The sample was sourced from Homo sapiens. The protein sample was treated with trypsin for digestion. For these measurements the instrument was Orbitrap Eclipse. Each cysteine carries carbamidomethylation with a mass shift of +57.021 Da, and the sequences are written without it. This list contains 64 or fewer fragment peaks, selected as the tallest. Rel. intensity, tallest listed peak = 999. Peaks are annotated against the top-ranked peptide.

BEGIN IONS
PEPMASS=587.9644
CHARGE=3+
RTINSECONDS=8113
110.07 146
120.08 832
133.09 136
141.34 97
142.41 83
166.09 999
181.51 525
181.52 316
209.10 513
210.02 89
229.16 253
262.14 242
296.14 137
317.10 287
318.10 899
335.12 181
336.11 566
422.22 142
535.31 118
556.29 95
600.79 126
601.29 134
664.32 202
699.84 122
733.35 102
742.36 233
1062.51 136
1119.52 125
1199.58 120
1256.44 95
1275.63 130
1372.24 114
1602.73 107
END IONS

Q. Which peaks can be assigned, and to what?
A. 166.09 [y1 +F]; 209.10 [b2 +AH]; 296.14 [b3 +S]; 556.29 [b5 +FL]; 1062.51 [b9]; 1199.58 [b10 +H]; 664.32 [b11^2 +Q]; 742.36 [b13^2 +VG]; 733.35 [b13-H2O^2]; 422.22 [HQVG internal]; 110.07 [imm H]; 120.08 [imm F]

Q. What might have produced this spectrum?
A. AHSFLMDFIHQVGLF, probability 0.99